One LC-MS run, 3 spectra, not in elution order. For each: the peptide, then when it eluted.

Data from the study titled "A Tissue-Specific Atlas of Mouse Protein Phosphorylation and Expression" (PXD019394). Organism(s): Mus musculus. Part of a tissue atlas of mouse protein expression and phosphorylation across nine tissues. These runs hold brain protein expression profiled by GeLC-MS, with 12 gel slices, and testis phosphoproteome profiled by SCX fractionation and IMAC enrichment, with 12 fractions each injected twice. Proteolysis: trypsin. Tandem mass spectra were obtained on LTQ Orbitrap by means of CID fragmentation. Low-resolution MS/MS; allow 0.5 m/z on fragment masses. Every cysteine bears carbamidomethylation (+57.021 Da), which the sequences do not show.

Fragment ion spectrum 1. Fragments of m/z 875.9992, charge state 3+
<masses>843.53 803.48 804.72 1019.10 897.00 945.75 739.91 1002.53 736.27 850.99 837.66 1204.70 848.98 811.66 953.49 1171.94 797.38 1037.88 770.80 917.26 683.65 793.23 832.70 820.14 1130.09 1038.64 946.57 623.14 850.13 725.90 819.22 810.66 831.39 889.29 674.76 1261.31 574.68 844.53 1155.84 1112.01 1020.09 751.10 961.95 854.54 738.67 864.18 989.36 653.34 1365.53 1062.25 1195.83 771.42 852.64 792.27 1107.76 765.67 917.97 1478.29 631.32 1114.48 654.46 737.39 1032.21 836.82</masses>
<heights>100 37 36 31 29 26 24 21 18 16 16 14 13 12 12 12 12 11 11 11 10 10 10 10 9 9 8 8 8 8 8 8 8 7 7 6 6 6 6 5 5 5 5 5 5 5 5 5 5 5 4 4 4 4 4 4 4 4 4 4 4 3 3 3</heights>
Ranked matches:
1) AFWM[+15.9949]AIGGDRDEIEGLS[+79.9663]S[+79.9663]DDEH, confident, 98%
Ion assignments: 574.68 is y9++, 623.14 is b5+, 683.65 is b12++, 736.27 is b6+, 737.39 is b6+ iso1, 739.91 is b13++, 751.10 is y6-H3PO4+, 793.23 is b7+, 803.48 is y20+++, 831.39 is y13++, 832.70 is b15++, 843.53 is precursor-H3PO4+++, 848.98 is y6+, 864.18 is y7-H3PO4+, 897.00 is y16-H3PO4++, 917.26 is y15++, 945.75 is y16++, 953.49 is y17-H3PO4++, 1002.53 is y17++, 1019.10 is y8+, 1020.09 is y8+ iso1, 1037.88 is y18++, 1062.25 is y19-H3PO4++, 1130.09 is y9-H2O+, 1204.70 is y20++, 1261.31 is y10+, 1365.53 is b12+
Elution time: 53.8 minutes

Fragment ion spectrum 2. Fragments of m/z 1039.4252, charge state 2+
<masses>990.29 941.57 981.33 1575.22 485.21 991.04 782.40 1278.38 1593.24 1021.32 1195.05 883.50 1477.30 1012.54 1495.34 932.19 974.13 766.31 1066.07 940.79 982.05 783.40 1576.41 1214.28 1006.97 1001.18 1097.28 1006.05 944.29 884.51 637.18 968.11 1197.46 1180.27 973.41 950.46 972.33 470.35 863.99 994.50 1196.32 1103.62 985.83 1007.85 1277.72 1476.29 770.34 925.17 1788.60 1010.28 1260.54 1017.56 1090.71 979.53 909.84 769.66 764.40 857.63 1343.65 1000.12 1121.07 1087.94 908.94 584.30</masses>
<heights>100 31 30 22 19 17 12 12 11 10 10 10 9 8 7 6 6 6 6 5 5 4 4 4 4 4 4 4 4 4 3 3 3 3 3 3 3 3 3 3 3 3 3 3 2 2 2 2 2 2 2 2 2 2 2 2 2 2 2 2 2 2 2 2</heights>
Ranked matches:
1) RDS[+79.9663]ES[+79.9663]ESDETPTVPQLK, confident, 99%
Ion assignments: 485.21 is y4+, 584.30 is y5+, 637.18 is b5-H3PO4+, 764.40 is y7-H2O+, 766.31 is b6-H3PO4+, 782.40 is y7+, 783.40 is y7+ iso1, 863.99 is b6+, 883.50 is y8+, 884.51 is y8+ iso1, 968.11 is b8-H3PO4+, 990.29 is precursor-H3PO4++, 994.50 is y9-H2O+, 1012.54 is y9+, 1066.07 is b8+, 1097.28 is b9-H3PO4+, 1195.05 is b9+, 1197.46 is y11-NH3+, 1278.38 is b10-H2O+, 1476.29 is b12-H2O+, 1477.30 is b12-NH3+, 1495.34 is b13-H3PO4+, 1575.22 is b13-H2O+, 1593.24 is b13+, 1788.60 is y15-H2O+
Elution time: 38.4 minutes

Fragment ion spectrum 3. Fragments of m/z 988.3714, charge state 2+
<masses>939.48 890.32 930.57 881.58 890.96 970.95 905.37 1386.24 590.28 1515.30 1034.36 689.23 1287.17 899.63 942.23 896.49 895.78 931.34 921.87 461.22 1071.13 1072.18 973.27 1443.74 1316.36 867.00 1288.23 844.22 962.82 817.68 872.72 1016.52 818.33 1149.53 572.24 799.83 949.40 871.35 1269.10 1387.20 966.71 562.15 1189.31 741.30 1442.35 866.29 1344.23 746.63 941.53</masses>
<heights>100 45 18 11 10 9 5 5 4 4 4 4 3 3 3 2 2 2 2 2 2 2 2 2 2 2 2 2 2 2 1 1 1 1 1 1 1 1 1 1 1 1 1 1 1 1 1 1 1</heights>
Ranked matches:
1) GQLHGS[+79.9663]S[+79.9663]DESEVENEAK, confident, 99%
Ion assignments: 461.22 is y4+, 562.15 is b6-H3PO4+, 590.28 is y5+, 689.23 is y6+, 844.22 is b8-H3PO4+, 895.78 is y15++, 905.37 is y8+, 939.48 is precursor-H3PO4++, 942.23 is b8+, 973.27 is b9-H3PO4+, 1034.36 is y9+, 1189.31 is b11-H3PO4+, 1287.17 is b11+, 1386.24 is b12+, 1387.20 is b12+ iso1, 1442.35 is y13-H3PO4+, 1515.30 is b13+
Elution time: 32.0 minutes